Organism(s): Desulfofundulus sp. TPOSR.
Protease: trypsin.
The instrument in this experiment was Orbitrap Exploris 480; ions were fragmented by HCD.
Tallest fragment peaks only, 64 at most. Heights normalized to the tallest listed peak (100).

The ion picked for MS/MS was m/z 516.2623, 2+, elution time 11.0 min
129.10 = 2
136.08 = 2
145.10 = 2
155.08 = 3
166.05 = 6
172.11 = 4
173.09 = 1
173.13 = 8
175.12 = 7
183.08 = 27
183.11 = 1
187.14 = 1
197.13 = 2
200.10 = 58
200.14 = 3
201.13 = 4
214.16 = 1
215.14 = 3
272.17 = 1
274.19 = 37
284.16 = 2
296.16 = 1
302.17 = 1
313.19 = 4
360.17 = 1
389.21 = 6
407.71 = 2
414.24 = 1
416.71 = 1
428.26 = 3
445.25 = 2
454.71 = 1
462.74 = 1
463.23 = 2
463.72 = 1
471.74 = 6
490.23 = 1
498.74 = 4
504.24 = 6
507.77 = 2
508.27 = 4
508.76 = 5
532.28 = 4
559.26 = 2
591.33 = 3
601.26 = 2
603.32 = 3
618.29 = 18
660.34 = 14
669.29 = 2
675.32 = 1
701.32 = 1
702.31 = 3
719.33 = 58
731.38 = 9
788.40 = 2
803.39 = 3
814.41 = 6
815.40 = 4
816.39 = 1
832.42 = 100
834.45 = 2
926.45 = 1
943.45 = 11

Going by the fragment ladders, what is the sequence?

Taking the precursor at m/z 516.2623 with its charge of 2+, we get a neutral mass of 1030.510 Da.

y series, C-terminal residue first, counted from water plus a proton (19.018):
y1 175.12: +156.10 = R
y2 274.19: +99.07 = V
y3 389.21: +115.02 = D
y4 504.24: +115.03 = D
y5 618.29: +114.05 = N
y6 719.33: +101.04 = T
y7 832.42: +113.09 = L/I
Subtracting the last y ion from MH+: 199.10 = a gap, perhaps A + Q

b series, reading in from the N-terminus, initial value a proton (1.007):
b2 200.10: +199.09 = a gap, perhaps A + Q
b3 313.19: +113.09 = L/I
b4 414.24: +101.05 = T

These singly charged ions give only part of the sequence: <gap 199.09>LTNDDVR. Mass does not tell L from I, so L stands for either.

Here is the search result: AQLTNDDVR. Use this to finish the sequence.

AQ weighs 199.096, for the gap of 199.09.
Its calculated mass is 1030.504 Da, and the precursor gives 1030.510.

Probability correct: 0.99
Peak assignments: 172.11 a2 | 175.12 y1 | 183.08 b2-NH3 | 187.14 int(LT-CO) | 197.13 int(LT-H2O) | 200.10 b2 | 215.14 int(LT) | 274.19 y2 | 296.16 b3-NH3 | 313.19 b3 | 360.17 y6 2+ | 389.21 y3 | 407.71 y7-H2O 2+ | 414.24 b4 | 416.71 y7 2+ | 471.74 y8-H2O 2+ | 504.24 y4 | 601.26 y5-NH3 | 618.29 y5 | 702.31 y6-NH3 | 719.33 y6 | 814.41 y7-H2O | 815.40 y7-NH3 | 832.42 y7 | 943.45 y8-NH3